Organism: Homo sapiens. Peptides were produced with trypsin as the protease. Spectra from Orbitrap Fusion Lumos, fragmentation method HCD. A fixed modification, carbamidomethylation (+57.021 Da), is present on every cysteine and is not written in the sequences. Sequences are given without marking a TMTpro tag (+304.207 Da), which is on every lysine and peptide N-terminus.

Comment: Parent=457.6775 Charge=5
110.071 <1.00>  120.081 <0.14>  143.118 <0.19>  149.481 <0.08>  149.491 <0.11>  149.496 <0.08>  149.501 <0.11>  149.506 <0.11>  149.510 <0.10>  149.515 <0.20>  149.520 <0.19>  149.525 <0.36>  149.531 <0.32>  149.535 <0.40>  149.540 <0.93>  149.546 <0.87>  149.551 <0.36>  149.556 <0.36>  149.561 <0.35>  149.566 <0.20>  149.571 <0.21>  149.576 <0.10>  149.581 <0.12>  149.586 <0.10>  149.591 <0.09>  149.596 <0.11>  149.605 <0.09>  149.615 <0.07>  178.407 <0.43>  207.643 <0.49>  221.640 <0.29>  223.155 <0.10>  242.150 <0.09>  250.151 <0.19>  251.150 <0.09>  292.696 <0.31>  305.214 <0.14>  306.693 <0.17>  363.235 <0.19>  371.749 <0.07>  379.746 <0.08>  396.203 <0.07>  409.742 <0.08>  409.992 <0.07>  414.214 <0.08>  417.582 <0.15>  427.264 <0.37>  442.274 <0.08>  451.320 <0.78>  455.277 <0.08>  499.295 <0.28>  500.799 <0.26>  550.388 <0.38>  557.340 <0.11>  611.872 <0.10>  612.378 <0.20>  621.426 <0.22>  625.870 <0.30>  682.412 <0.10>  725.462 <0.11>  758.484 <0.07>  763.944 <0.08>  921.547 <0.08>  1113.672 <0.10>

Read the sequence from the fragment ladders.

For the precursor at m/z 457.6775 in charge state 5+, the neutral mass is 2283.351 Da.

We read the y series from the C-terminus, starting from water plus a proton (19.018):
y1 451.320: +432.302 = K(+304.21)
y2 550.388: +99.068 = V
y3 621.426: +71.038 = A
y4 758.484: +137.058 = H
y5 921.547: +163.063 = Y
Going from the last y ion to the whole peptide (MH+): 1362.81 = a gap that this step does not resolve

Reading from the N-terminal end, the b series starts at a proton (1.007):
b1 442.274: +441.267 = H with the terminal +304.21
b2 499.295: +57.021 = G
b3 612.378: +113.083 = L/I
b4 725.462: +113.084 = L/I
b? 1113.672: +388.210 = a gap that this step does not resolve

Joining the ladders at b 1113.672 and y 921.547: 250.15 = a mass that would fit H + L/I

Combined: HGLL(388.210 Da)(250.15 Da)YHAVK. These steps give only the mass of each gap. L is written for L/I.

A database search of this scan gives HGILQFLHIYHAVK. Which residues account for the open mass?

- QFL: calculated 388.211, observed 388.210
- HI: calculated 250.143, observed 250.15
The peptide's calculated mass is 2283.350 Da.

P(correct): 99%
Peak labels: 110.071: imm H | 120.081: imm F | 221.640: b1^2 | 223.155: internal LH-CO | 242.150: internal LQ | 250.151: b2^2 | 251.150: internal LH | 305.214: whole tag | 306.693: b3^2 | 363.235: b4^2 | 379.746: y4^2 | 414.214: internal HIY | 417.582: b8^3 | 427.264: b5^2 | 442.274: b1 | 451.320: y1 | 455.277: b9^3 | 499.295: b2 | 500.799: b6^2 | 550.388: y2 | 557.340: b7^2 | 612.378: b3 | 621.426: y3 | 625.870: b8^2 | 682.412: b9^2 | 725.462: b4 | 758.484: y4 | 763.944: b10^2 | 921.547: y5 | 1113.672: b7